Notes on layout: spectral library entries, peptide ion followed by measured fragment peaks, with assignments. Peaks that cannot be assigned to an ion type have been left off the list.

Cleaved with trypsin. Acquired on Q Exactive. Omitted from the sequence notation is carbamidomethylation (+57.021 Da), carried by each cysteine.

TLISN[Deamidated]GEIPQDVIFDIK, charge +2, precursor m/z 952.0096
147.113 48 y1
187.072 21 internal GE
187.144 335 a2
197.129 43 b2-H2O
201.123 65 internal IS
215.139 419 b2
226.119 66 internal PQ
260.197 75 y2
300.156 21 internal GEI
302.099 29 internal N[Deamidated]GE
328.224 44 b3
341.147 231 internal PQD
343.162 24 internal QDV
375.224 22 y3
376.187 49 internal IFD
389.130 79 internal SN[Deamidated]GE
440.215 193 internal PQDV
454.230 22 internal IPQD
522.293 118 y4
530.283 22 b5
553.300 146 internal PQDVI
635.378 133 y5
698.338 93 b7-H2O
700.369 37 internal PQDVIF
716.348 62 b7
734.448 64 y6
849.473 29 y7
1074.585 999 y9
1187.667 118 y10
1373.739 82 y12
1488.771 65 y13
1575.789 63 y14
Chance of being right: 0.99

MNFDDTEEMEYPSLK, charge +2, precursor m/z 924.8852
102.055 30 imm. E
104.053 661 imm. M
120.081 534 imm. F
129.102 161 y1-H2O
130.086 68 y1-NH3
136.075 125 imm. Y
147.112 211 y1
157.097 40 internal PS-CO
167.081 48 internal PS-H2O
185.091 156 internal PS
229.063 127 b2-NH3
234.122 131 internal NF-CO
242.186 26 y2-H2O
246.090 449 b2
259.091 38 internal EE
260.196 141 y2
261.089 53 internal EM
262.117 48 internal NF
280.166 68 internal PSL-H2O
298.175 60 internal PSL
329.217 31 y3-H2O
347.227 121 y3
378.130 78 internal FDD
426.272 61 y4-H2O
444.280 999 y4
475.164 32 internal DTEE
491.164 54 b4-NH3
607.343 312 y5
736.383 45 y6
867.416 60 y7
1125.501 57 y9
Chance of being right: 0.99

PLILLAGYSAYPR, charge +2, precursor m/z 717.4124
136.076 226 imm. Y
175.119 56 y1
183.150 641 a2
199.181 161 internal LI-CO
211.145 999 b2
227.176 85 internal LI
242.151 41 internal LAG
255.146 116 y2-NH3
272.171 61 y2
324.228 436 b3
435.236 41 y3
437.309 94 b4
813.388 298 y7
884.424 619 y8
997.510 416 y9
1110.586 520 y10
Chance of being right: 0.99

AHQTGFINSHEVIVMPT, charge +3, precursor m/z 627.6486
101.070 30 imm. Q
102.055 61 y1-H2O
104.053 93 imm. M
110.071 310 imm. H
120.080 55 imm. F
181.108 110 a2
199.107 76 y2-H2O
209.103 661 b2
217.118 999 y2
229.119 24 internal EV
319.150 30 b3-H2O
337.161 195 b3
348.158 38 y3
438.207 35 b4
642.299 46 b6
652.810 61 b12-NH3++
755.382 27 b7
869.413 32 b8
956.454 76 b9
1075.504 74 b10-H2O
1194.558 133 a11
1204.536 142 b11-H2O
1222.555 952 b11
1293.627 98 a12
1321.622 555 b12
1434.700 80 b13
Chance of being right: 0.99